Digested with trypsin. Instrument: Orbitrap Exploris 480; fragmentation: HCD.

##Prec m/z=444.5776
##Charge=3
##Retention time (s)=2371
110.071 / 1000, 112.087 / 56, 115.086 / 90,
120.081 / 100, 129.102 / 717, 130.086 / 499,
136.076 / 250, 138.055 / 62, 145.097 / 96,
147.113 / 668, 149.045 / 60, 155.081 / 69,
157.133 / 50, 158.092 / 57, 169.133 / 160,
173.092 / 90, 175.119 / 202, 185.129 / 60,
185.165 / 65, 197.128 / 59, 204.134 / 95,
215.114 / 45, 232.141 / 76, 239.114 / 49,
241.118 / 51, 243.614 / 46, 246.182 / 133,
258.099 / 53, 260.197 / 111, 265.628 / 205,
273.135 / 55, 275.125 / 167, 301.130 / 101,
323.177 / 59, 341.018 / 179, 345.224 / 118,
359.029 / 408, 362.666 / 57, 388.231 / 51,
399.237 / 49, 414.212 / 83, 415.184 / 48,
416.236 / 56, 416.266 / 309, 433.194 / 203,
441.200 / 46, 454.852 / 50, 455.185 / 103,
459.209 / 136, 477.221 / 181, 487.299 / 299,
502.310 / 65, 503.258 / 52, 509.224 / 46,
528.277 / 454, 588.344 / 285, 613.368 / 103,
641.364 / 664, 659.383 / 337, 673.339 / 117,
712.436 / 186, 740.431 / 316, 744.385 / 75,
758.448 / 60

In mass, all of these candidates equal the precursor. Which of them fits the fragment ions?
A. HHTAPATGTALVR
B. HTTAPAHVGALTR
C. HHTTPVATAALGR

C, which is HHTTPVATAALGR.

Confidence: 99%
Fragment ions:
  110.07 imm. H
  112.09 imm. R-17
  145.10 internal-AT-28
  155.08 internal-AT-18
  157.13 internal-AL-28
  158.09 y1-17
  169.13 internal-PV-28
  173.09 internal-AT
  175.12 y1
  185.13 internal-AL
  197.13 internal-PV
  215.11 y2-17
  232.14 y2
  239.11 b4^2
  275.13 b2
  345.22 y3
  399.24 y4-17
  414.21 b8-18^2
  416.27 y4
  459.21 b4-18
  477.22 b4
  487.30 y5
  588.34 y6
  659.38 y7
  673.34 b6
  744.39 b7
  758.45 y8